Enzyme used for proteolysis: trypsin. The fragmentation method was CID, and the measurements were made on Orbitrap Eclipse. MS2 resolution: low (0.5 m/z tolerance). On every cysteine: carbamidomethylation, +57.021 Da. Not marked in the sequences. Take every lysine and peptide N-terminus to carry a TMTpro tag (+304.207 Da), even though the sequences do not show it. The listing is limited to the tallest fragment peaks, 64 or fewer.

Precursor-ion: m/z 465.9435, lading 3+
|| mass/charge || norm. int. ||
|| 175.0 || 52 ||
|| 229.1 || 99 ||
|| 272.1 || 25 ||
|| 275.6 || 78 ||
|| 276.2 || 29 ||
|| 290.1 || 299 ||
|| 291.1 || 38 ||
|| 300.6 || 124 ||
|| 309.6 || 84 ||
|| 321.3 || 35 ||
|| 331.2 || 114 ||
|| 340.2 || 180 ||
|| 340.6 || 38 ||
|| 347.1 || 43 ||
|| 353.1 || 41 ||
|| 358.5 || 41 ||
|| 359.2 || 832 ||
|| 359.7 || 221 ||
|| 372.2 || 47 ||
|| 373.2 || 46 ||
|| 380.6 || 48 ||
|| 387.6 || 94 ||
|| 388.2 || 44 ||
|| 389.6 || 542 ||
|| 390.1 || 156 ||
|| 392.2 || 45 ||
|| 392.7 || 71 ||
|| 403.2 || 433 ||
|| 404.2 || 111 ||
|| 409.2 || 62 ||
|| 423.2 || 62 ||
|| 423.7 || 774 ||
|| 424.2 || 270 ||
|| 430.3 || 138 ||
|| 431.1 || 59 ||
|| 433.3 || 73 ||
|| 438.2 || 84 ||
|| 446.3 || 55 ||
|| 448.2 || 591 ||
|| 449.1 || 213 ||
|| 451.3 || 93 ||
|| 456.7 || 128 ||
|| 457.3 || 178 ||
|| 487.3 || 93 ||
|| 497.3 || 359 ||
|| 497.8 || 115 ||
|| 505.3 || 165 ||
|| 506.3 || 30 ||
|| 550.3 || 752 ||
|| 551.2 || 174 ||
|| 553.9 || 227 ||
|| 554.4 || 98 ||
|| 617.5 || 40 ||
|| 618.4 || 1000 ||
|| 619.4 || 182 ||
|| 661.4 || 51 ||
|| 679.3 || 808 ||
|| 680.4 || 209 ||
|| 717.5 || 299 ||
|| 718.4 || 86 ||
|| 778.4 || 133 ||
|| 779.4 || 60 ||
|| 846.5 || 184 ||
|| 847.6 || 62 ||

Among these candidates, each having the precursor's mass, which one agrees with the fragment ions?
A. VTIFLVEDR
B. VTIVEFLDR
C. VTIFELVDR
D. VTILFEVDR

B
b and y ions that find a matching peak: 8 for A, 14 for B, 8 for C and 8 for D.

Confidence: firm, 99%
Assigned peaks: 175.0 -> y(1) | 272.1 -> y(2)-H2O | 275.6 -> y(4)^2 | 290.1 -> y(2) | 331.2 -> y(5)-H2O^2 | 340.2 -> y(5)^2 | 359.2 -> b(4)^2 | 389.6 -> y(6)^2 | 403.2 -> y(3) | 423.7 -> b(5)^2 | 446.3 -> y(7)^2 | 487.3 -> b(2)-H2O | 505.3 -> b(2) | 506.3 -> b(2) iso1 | 550.3 -> y(4) | 551.2 -> y(4) iso1 | 553.9 -> b(7)^2 | 618.4 -> b(3) | 619.4 -> b(3) iso1 | 679.3 -> y(5) | 680.4 -> y(5) iso1 | 717.5 -> b(4) | 718.4 -> b(4) iso1 | 778.4 -> y(6) | 779.4 -> y(6) iso1 | 846.5 -> b(5) | 847.6 -> b(5) iso1